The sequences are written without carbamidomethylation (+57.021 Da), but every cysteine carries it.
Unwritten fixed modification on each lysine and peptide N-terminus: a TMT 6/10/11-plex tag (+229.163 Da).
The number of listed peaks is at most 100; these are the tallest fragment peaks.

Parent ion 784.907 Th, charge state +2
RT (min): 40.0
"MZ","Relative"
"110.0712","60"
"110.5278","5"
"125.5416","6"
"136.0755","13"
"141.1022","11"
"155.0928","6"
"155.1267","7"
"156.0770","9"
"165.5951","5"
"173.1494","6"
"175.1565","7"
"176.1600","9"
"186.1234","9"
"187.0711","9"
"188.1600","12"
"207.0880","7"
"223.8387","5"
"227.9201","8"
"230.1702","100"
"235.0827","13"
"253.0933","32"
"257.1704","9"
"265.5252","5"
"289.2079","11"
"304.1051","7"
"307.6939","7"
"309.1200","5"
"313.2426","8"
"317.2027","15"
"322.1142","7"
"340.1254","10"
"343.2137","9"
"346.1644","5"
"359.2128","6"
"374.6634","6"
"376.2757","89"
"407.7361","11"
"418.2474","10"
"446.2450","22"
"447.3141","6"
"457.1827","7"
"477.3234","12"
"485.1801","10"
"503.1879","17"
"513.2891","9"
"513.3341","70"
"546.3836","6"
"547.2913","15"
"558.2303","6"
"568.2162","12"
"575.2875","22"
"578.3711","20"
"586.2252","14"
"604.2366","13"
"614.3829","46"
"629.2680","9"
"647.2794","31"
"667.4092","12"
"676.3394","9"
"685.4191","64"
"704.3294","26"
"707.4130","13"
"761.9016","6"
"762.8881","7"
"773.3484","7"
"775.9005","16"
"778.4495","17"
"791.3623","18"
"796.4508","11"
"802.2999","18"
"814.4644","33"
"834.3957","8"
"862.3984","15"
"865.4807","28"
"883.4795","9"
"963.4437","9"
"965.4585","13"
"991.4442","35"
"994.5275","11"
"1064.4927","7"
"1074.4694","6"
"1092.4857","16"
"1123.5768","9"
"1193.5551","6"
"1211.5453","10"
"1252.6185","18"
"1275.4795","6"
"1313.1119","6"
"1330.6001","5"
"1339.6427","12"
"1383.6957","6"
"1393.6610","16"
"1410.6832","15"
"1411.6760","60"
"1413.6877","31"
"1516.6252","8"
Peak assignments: 230.1702 intact tag | 289.2079 a1 | 317.2027 b1 | 376.2757 y1 | 418.2474 a2 | 446.2450 b2 | 477.3234 y2 | 547.2913 a3 | 575.2875 b3 | 578.3711 y3 | 676.3394 a4 | 704.3294 b4 | 707.4130 y4 | 773.3484 b5-H2O | 775.9005 p-H2O++ | 778.4495 y5 | 791.3623 b5 | 862.3984 b6 | 865.4807 y6 | 963.4437 a7 | 991.4442 b7 | 994.5275 y7 | 1064.4927 a8 | 1074.4694 b8-H2O | 1092.4857 b8 | 1123.5768 y8 | 1252.6185 y9
Candidate sequences:
* SEEESAETTK - 99%
Mods: only the fixed ones
Chemical formula: C59[13C]8H111N13[15N]2O27
Intensity explained: 38%
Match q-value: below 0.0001
Taxon: Homo sapiens
Residues the ladder does not order: none

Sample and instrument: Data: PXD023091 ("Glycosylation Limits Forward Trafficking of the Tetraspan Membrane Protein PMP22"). Species: Homo sapiens. Peptides were produced with trypsin as the protease. Peptide fragmentation: HCD.